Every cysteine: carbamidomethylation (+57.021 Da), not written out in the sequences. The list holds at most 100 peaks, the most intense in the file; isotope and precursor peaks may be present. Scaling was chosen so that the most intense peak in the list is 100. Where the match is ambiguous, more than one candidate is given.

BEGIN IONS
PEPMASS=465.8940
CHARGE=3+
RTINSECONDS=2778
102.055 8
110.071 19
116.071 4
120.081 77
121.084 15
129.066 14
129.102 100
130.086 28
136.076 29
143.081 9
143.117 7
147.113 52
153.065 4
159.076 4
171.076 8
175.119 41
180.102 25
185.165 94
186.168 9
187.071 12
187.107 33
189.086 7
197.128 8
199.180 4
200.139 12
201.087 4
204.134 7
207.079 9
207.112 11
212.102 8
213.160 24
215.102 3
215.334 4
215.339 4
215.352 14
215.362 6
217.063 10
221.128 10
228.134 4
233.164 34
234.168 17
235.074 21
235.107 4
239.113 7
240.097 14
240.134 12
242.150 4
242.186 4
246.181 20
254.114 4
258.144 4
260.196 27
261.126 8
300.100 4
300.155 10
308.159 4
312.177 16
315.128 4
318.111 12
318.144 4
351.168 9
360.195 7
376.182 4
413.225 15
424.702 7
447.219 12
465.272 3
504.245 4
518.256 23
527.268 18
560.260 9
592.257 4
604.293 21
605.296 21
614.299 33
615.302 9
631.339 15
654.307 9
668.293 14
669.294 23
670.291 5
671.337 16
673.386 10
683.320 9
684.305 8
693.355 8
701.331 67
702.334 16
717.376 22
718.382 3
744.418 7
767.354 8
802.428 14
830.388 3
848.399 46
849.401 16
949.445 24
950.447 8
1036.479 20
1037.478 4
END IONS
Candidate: VLM(+15.99)STFSSNTHR
Assignment confidence: toss-up
Alternatives: VIM(+15.99)STFSSNTHR, toss-up
Neutral mass: 1394.660 Da
Ion assignments (best match):
* 185.165 = a2
* 120.081 = F immonium
* 701.331 = y6
* 848.399 = y7
* 175.119 = y1
* 614.299 = y5
* 213.160 = b2
* 949.445 = y8
* 1036.479 = y9
* 110.071 = H immonium
* 527.268 = y4
* 702.334 = y6 isotope
* 312.177 = y2
* 849.401 = y7 isotope
* 121.084 = F immonium isotope
* 413.225 = y3
* 631.339 = b6-64
* 207.112 = y3(2+)
* 683.320 = y6-18
* 351.168 = y6(2+)
* 615.302 = y5 isotope
* 186.168 = a2 isotope
* 560.260 = y10-64(2+)
* 950.447 = y8 isotope
* 684.305 = y6-17
* 360.195 = b3
* 424.702 = y7(2+)
* 1037.478 = y9 isotope
* 592.257 = y10(2+)
* 830.388 = y7-18

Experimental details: Experimental condition: organism: microbial mat metagenome (Epsilon- and Gammaproteobacteria); material: filamentous microbial biofilm; setting: shallow-water marine gas vent, about 3 m depth; extract: total protein, Laemmli buffer and urea, in-gel trypsin digest; method: label-free nanoLC-MS/MS, C18, Q Exactive HF, data-dependent acquisition. Proteins were cut into peptides with trypsin.